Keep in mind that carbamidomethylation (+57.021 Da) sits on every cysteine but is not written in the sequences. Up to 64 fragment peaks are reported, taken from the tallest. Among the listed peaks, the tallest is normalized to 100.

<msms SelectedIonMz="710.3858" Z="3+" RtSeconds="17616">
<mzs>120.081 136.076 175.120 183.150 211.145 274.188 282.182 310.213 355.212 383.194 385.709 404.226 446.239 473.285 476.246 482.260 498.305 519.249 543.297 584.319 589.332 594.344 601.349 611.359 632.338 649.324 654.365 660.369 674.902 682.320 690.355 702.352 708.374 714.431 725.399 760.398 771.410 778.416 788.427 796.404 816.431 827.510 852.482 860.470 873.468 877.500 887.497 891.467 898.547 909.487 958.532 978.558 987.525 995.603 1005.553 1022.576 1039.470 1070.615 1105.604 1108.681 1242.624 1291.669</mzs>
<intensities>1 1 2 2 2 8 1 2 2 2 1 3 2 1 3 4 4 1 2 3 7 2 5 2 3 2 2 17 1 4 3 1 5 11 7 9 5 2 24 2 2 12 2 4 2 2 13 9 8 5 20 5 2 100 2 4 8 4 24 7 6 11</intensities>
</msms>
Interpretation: GDPLVLDKWFAVQALSDVR
Assignment confidence: firm, 99%
Mods: none
Elemental formula: C98H153N25O28
Monoisotopic mass: 2128.1317 Da
Precursor error: +1.8 ppm
Cleavages seen: 11 of 18
Observed mass: 2128.136 Da
Residues the ladder does not order: G1-L4, L6-W9, S16-D17
Annotation: 120.081: imm(F), 175.120: y1, 274.188: y2, 310.213: int(PLV), 383.194: b4, 385.709: y7-H2O++, 446.239: int(FAVQ), 476.246: y4, 482.260: b5, 543.297: int(LDKW), 589.332: y5, 660.369: y6, 788.427: y7, 887.497: y8, 958.532: y9, 1105.604: y10
Likely also present: QIIQQNPSLLPALLQQIGR [z=3] - 473.285: y4, 714.431: y6, 725.399: b6, 827.510: y7, 898.547: y8, 909.487: b8, 995.603: y9, 1108.681: y10

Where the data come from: Species listed for the study: Homo sapiens and Toxoplasma gondii RH. Experimental condition: strain: RH AP2XII-1 mAID / AP2XI-2 mAID; material: infected human foreskin fibroblast cells; genotype: AP2XII-1 and AP2XI-2 conditional double knockdown (auxin-inducible degron); treatment: indole-3-acetic acid (AP2 depletion); time: 48 h; medium: DMEM with 10% fetal bovine serum. The digestion used trypsin. Acquisition was done on Q Exactive HF.